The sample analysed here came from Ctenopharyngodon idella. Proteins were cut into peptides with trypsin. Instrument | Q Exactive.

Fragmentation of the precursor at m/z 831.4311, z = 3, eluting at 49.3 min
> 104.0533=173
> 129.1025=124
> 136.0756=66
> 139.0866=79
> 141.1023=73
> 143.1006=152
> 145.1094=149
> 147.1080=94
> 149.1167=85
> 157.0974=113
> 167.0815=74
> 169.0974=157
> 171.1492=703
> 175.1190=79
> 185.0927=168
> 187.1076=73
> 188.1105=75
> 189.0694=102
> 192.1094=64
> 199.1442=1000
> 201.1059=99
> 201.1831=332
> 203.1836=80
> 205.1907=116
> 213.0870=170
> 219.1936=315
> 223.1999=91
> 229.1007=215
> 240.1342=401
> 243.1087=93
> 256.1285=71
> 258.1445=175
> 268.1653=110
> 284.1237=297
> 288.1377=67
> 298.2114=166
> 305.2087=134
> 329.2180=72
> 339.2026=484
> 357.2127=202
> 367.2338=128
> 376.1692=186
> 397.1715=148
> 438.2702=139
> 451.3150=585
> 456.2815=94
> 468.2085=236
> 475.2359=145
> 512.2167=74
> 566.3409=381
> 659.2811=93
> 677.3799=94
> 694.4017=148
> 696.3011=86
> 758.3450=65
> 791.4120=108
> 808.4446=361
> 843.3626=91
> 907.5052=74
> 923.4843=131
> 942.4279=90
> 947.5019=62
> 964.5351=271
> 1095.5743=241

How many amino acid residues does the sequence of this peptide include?
It contains 21 residues.

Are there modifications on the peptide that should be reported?
Yes. Reportable: an iTRAQ 8-plex tag on K21.

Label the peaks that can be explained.
y1 451.3150, y2 566.3409, y3 694.4017, y4 808.4446, y5 907.5052, y6 964.5351, y7 1095.5743, b2 199.1442, b3 298.2114, b5 456.2815, b10 923.4843, y3-NH3 677.3799, y4-NH3 791.4120, y6-NH3 947.5019, b4-H2O 367.2338, b5-H2O 438.2702, a2 171.1492, int GV-CO 129.1025, int AP-CO 141.1023, int GV 157.0974, int PS-H2O 167.0815, int AP 169.0974, int PS 185.0927, int VS 187.1076, int MG 189.0694, int PM-CO 201.1059, int PD 213.0870, int PM 229.1007, int VSA-H2O 240.1342, int NQ 243.1087, int SAP 256.1285, int VSA 258.1445, int PDA 284.1237, int VMG 288.1377, int VVSA 357.2127, int PMF 376.1692, int PSPD 397.1715, int PSPDA 468.2085, int PMFV 475.2359, int PDAPM 512.2167, int PDAPMF 659.2811, imm(M) 104.0533

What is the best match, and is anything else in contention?
VVVSAPSPDAPMFVMGVNQDK[iTRAQ8plex] (secure, 99%)

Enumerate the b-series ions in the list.
b2, b3, b5 and b10.

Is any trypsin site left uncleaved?
None.